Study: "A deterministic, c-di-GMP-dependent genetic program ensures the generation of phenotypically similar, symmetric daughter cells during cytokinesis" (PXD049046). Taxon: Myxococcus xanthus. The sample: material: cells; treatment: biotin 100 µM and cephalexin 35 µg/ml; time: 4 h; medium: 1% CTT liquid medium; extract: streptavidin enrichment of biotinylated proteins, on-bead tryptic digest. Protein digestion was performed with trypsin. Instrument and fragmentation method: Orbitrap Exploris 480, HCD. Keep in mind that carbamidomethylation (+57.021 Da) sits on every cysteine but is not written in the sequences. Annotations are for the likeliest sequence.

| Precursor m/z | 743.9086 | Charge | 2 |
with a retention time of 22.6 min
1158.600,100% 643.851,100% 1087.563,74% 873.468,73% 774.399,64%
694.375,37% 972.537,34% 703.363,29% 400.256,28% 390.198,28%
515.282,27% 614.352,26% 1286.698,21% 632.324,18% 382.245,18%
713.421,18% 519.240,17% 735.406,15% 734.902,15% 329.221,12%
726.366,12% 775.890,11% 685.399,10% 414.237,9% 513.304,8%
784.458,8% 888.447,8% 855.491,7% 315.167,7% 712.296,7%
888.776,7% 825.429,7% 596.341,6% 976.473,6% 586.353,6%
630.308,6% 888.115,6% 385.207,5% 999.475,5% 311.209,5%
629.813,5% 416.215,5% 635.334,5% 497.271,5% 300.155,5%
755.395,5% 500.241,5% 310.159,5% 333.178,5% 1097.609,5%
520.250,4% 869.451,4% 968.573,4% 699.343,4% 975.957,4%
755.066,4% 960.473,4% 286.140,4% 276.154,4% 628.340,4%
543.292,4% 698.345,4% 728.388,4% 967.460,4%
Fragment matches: 276.154 y2 +EK; 333.178 y3 +G; 390.198 y4 +G; 519.240 y5 +E; 632.324 y6 +L; 703.363 y7 +A; 774.399 y8 +A; 873.468 y9 +V; 972.537 y10 +V; 1087.563 y11 +D; 1158.600 y12 +A; 1286.698 y13 +K; 643.851 y13 2+; 694.375 y14 2+ +T; 329.221 b3 +VTK; 400.256 b4 +A; 515.282 b5 +D; 614.352 b6 +V; 713.421 b7 +V; 784.458 b8 +A; 855.491 b9 +A; 968.573 b10 +L; 1097.609 b11 +E; 315.167 y3-H2O; 635.334 y13-NH3 2+; 311.209 b3-H2O; 382.245 b4-H2O; 497.271 b5-H2O; 596.341 b6-H2O; 586.353 a6; 734.902 parent-H2O 2+; 286.140 int ADV; 300.155 int LEG; 385.207 int ADVV; 414.237 int KADV; 416.215 int TKAD; 735.406 parent-H2O 2+ isotope
Interpretation: VTKADVVAALEGGEK
Chance of being right: 99%
Modified residues: none; Chemical formula: C64H111N17O23; Share of listed intensity explained: 85%; Bond coverage: 13 of 14; Measured neutral mass: 1485.803 Da; Order not fixed by the main ion series: E14-K15